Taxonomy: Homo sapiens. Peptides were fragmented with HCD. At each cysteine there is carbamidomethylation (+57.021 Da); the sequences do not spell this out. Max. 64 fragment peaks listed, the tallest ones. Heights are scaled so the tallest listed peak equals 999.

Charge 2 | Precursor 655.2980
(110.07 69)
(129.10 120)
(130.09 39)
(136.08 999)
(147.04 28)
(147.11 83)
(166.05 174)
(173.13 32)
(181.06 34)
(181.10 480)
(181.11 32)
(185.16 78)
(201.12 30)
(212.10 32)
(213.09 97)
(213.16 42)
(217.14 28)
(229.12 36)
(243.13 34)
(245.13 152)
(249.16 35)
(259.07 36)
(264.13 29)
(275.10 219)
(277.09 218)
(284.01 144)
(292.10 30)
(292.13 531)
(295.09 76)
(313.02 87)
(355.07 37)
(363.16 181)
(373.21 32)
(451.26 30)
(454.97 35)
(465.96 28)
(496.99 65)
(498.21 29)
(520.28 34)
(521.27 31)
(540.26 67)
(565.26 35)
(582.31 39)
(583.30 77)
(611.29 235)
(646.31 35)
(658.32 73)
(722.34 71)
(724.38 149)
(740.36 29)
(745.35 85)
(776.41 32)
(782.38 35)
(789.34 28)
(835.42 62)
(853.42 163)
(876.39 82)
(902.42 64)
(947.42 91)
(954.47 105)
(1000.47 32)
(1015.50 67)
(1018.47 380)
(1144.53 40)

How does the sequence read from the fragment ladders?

The precursor m/z of 655.2980 at charge 2+ translates to a neutral mass of 1308.581 Da.

y series, read from the C-terminus, starting from water plus a proton (19.018):
y1 166.05: +147.03 = M(+15.99)
y2 295.09: +129.04 = E
y4 521.27: +226.18 = maybe L/I + L/I
y5 658.32: +137.05 = H
y6 745.35: +87.03 = S
y7 876.39: +131.04 = M
y8 947.42: +71.03 = A
y9 1018.47: +71.05 = A
From the final y ion to the whole peptide (MH+): 291.12 = a gap that could be Q + Y

The b series is read from the N-terminus and starts from a proton (1.007):
b2 292.13: +291.12 = a gap that could be Q + Y
b3 363.16: +71.03 = A
b 789.34: +426.18 = residues not identified by this step
b 902.42: +113.08 = L/I
b 1015.50: +113.08 = L/I
b 1144.53: +129.03 = E
Gap from the last b ion to MH+ - H2O: 147.05 = M(+15.99)

Reading, N- to C-terminus: [291.12]AAMSHLLEM(ox) (unresolved stretches are given as masses). Leu and Ile weigh the same, so both are written L.

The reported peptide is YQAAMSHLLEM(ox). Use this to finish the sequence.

YQ accounts for the 291.12 gap (calc. 291.122).
Whole peptide: calculated 1308.584 Da, measured 1308.581.

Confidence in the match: 0.99
Fragment annotation: 166.05: y1 | 295.09: y2 | 521.27: y4 | 658.32: y5 | 745.35: y6 | 876.39: y7 | 947.42: y8 | 1018.47: y9 | 292.13: b2 | 363.16: b3 | 789.34: b7 | 902.42: b8 | 1015.50: b9 | 1144.53: b10 | 277.09: y2-H2O | 954.47: y9-CH4SO | 1000.47: y9-H2O | 565.26: y10-NH3++ | 275.10: b2-NH3 | 264.13: a2 | 243.13: int. LE | 451.26: int. SHLL | 110.07: imm. H | 136.08: imm. Y